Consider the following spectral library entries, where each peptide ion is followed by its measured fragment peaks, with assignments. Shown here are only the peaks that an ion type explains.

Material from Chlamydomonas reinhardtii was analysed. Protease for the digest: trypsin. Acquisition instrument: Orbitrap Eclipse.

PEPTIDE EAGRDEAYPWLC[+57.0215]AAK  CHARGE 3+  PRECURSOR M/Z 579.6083
* pico 200.139 intens. 1.9 [y2-H2O]
* pico 256.144 intens. 6.7 [int PW-CO]
* pico 274.122 intens. 2.0 [int LC[+57.0215]]
* pico 284.139 intens. 8.6 [int PW]
* pico 289.187 intens. 5.0 [y3]
* pico 303.112 intens. 3.6 [int C[+57.0215]AA]
* pico 356.156 intens. 3.4 [b7-H2O++]
* pico 365.161 intens. 3.0 [b7++]
* pico 397.221 intens. 5.3 [int PWL]
* pico 423.220 intens. 100.0 [y7++]
* pico 437.687 intens. 3.2 [b8-H2O++]
* pico 446.693 intens. 7.2 [b8++]
* pico 449.217 intens. 12.6 [y4]
* pico 495.219 intens. 4.9 [b9++]
* pico 504.751 intens. 4.8 [y8++]
* pico 511.225 intens. 4.1 [b5-H2O]
* pico 529.237 intens. 2.9 [b5]
* pico 557.255 intens. 3.3 [int PWLC[+57.0215]]
* pico 562.302 intens. 22.6 [y5]
* pico 573.601 intens. 2.5 [parent-H2O+++]
* pico 628.290 intens. 3.3 [int PWLC[+57.0215]A]
* pico 640.267 intens. 9.8 [b6-H2O]
* pico 658.278 intens. 6.9 [b6]
* pico 699.328 intens. 4.0 [int PWLC[+57.0215]AA]
* pico 701.321 intens. 3.1 [a7]
* pico 711.305 intens. 39.9 [b7-H2O]
* pico 729.315 intens. 48.8 [b7]
* pico 748.380 intens. 30.4 [y6]
* pico 768.865 intens. 4.2 [y13++]
* pico 769.367 intens. 5.1 [y13++ M+1]
* pico 804.385 intens. 2.8 [y14++]
* pico 845.433 intens. 97.2 [y7]
* pico 864.384 intens. 13.4 [a8]
* pico 874.368 intens. 29.9 [b8-H2O]
* pico 892.379 intens. 47.0 [b8]
* pico 1008.495 intens. 3.5 [y8]
Confidence: confident, 99%

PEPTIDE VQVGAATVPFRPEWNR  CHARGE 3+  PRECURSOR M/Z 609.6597
* pico 175.119 intens. 3.0 [y1]
* pico 200.139 intens. 7.7 [a2]
* pico 211.108 intens. 11.4 [b2-NH3]
* pico 228.134 intens. 47.0 [b2]
* pico 327.203 intens. 4.6 [b3]
* pico 551.283 intens. 7.0 [y8++]
* pico 600.817 intens. 5.3 [y9++]
* pico 603.661 intens. 6.8 [parent-H2O+++]
* pico 651.341 intens. 10.1 [y10++]
* pico 686.858 intens. 18.6 [y11++]
* pico 722.378 intens. 9.2 [y12++]
* pico 750.888 intens. 73.7 [y13++]
* pico 800.423 intens. 100.0 [y14++]
Confidence: confident, 99%